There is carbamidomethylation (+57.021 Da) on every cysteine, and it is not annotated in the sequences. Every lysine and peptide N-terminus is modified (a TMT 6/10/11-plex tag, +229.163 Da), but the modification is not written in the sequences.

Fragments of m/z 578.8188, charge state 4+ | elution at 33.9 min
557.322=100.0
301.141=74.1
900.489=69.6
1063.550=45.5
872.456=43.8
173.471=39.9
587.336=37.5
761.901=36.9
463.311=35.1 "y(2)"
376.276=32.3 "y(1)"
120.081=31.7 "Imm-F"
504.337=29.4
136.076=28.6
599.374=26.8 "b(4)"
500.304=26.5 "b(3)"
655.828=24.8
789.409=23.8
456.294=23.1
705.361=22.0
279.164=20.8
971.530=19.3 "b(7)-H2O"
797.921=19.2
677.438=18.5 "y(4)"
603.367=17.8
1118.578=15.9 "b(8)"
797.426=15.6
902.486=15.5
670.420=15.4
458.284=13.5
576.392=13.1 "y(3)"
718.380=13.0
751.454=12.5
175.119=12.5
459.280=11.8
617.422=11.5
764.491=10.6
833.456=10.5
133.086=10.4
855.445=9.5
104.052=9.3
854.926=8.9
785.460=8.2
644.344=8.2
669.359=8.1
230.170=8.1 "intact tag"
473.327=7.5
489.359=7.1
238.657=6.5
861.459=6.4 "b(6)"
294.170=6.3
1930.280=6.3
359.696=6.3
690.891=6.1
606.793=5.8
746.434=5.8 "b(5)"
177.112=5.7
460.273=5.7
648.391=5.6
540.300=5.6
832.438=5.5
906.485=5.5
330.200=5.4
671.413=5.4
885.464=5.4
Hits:
#1 AQAVFDQEFQEITLSK, probability 0.99
Modifications: only the fixed ones | Molecular formula: C99[13C]8H168N22[15N]2O32 | Calculated mass: 2311.2466 Da | Error: -0.2 ppm | Bond coverage: 9 of 15 | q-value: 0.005 | Taxon: Chlamydomonas reinhardtii

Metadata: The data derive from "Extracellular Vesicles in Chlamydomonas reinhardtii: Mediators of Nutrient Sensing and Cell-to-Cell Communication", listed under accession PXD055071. Sample origin: Chlamydomonas reinhardtii. The sample: material: extracellular vesicles from culture medium. Proteins were cut into peptides with trypsin. How were the spectra acquired? On Orbitrap Fusion, using HCD.